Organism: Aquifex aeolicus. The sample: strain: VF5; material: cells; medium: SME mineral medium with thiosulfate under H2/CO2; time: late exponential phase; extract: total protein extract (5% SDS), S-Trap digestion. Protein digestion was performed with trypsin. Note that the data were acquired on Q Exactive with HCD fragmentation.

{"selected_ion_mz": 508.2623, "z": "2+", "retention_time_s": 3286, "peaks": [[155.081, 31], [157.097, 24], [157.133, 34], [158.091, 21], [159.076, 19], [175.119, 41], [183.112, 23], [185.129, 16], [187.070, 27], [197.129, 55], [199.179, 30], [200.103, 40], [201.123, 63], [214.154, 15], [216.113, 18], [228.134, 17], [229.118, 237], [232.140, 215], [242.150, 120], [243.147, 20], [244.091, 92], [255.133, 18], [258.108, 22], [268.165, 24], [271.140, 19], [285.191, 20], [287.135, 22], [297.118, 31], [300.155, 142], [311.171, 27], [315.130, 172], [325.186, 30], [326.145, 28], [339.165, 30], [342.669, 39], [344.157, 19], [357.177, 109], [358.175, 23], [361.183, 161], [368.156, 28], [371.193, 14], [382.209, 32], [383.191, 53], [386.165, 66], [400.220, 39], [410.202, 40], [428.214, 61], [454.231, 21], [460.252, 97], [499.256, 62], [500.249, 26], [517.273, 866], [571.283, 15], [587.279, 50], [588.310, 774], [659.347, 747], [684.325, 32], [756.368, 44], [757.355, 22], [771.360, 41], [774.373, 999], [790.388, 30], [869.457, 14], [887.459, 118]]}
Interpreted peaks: 175.119 (y1+) | 232.140 (y2+) | 361.183 (y3+) | 460.252 (y4+) | 517.273 (y5+) | 588.310 (y6+) | 659.347 (y7+) | 774.373 (y8+) | 887.459 (y9+) | 242.150 (b3+) | 357.177 (b4+) | 428.214 (b5+) | 499.256 (b6+) | 158.091 (y1-NH3+) | 344.157 (y3-NH3+) | 500.249 (y5-NH3+) | 571.283 (y6-NH3+) | 756.368 (y8-H2O+) | 757.355 (y8-NH3+) | 339.165 (b4-H2O+) | 410.202 (b5-H2O+) | 214.154 (a3+) | 400.220 (a5+) | 157.097 (internal-GV) | 157.133 (internal-AL-CO) | 159.076 (internal-DA-CO) | 185.129 (internal-AL) | 187.070 (internal-DA) | 200.103 (internal-AAG) | 201.123 (internal-LD-CO) | 228.134 (internal-AGV) | 229.118 (internal-LD) | 258.108 (internal-DAA) | 300.155 (internal-ALD) | 315.130 (internal-DAAG) | 371.193 (internal-ALDA)
Possible sequences:
1) GALDAAGVEGR, 99%
Formula: C41H70N14O16
Mass error: +0.6 ppm
Bonds covered: 9 of 10
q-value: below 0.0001
Source protein: Small ribosomal subunit protein uS12 (rpsL1, O70089)
Location: 100-110
Observed mass: 1014.510 Da